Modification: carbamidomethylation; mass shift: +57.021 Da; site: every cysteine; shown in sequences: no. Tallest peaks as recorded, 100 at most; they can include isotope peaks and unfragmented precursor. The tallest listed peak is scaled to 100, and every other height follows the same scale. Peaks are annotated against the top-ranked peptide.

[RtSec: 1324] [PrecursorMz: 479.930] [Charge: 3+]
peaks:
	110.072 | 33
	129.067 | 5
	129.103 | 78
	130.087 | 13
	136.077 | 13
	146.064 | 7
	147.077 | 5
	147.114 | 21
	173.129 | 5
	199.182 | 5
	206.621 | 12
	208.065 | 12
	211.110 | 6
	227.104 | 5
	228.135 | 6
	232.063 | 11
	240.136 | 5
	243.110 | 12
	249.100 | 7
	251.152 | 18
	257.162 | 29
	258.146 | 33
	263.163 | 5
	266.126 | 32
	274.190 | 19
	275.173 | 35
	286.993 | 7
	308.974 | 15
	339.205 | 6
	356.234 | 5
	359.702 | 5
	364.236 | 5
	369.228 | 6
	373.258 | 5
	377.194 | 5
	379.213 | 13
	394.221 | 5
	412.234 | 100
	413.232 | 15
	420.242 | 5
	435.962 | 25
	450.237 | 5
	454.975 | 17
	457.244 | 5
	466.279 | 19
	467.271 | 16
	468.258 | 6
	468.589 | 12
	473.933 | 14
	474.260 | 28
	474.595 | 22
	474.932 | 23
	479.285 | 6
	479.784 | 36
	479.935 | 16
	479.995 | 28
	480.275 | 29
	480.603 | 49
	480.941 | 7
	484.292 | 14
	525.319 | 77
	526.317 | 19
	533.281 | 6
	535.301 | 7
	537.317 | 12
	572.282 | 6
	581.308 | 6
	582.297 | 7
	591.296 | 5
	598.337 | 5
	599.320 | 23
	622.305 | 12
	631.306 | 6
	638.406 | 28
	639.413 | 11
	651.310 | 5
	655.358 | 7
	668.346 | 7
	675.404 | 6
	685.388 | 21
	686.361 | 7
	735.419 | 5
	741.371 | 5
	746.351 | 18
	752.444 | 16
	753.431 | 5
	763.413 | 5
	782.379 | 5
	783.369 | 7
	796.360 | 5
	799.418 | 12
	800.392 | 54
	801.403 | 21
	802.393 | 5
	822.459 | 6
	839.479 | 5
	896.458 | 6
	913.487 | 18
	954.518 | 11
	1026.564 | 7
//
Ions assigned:
  147.114 y_1 +K
  275.173 y_2 +Q
  412.234 y_3 +H
  206.621 y_3^2
  525.319 y_4 +I
  263.163 y_4^2
  638.406 y_5 +L
  752.444 y_6 +N
  839.479 y_7 +S
  420.242 y_7^2
  954.518 y_8 +N[Deamidated]
  655.358 y_11^2 +LNQ
  356.234 b_3 +KLN
  484.292 b_4 +Q
  599.320 b_5 +N[Deamidated]
  800.392 b_7 +SN
  913.487 b_8 +L
  457.244 b_8^2
  1026.564 b_9 +I
  129.103 y_1-18
  130.087 y_1-17
  257.162 y_2-18
  258.146 y_2-17
  394.221 y_3-18
  735.419 y_6-17
  822.459 y_7-17
  533.281 y_9-17^2
  339.205 b_3-17
  466.279 b_4-18
  467.271 b_4-17
  581.308 b_5-18
  582.297 b_5-17
  668.346 b_6-18
  782.379 b_7-18
  783.369 b_7-17
  896.458 b_8-17
  473.933 precursor-18^3
  474.260 precursor-17^3
  479.935 precursor^3
  228.135 int LN
  243.110 int NQ
  251.152 int IH
  266.126 int HQ
  364.236 int LIH
  379.213 int IHQ
  110.072 imm. H
  474.595 precursor-17^3 isotope
  474.932 precursor-17^3 2nd isotope
  526.317 y_4 isotope
  639.413 y_5 isotope
  801.403 b_7 isotope
Best match: KLNQN[Deamidated]SNLIHQK, probability 90%
Mods: deamidation on N5; Elemental formula: C61H104N20O20; Calculated monoisotopic mass: 1436.7736 Da; Bonds covered: 10 of 11; Protein: Cytoplasmic dynein 2 heavy chain 1 (DYNC2H1, Q8NCM8); Residues: 4049-4060; Taxon: Homo sapiens; Precursor neutral mass: 1436.768 Da; Stretches of unproven order: L2-N3

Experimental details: The analysed material came from Homo sapiens. Digestion enzyme: trypsin. Frag. method: HCD.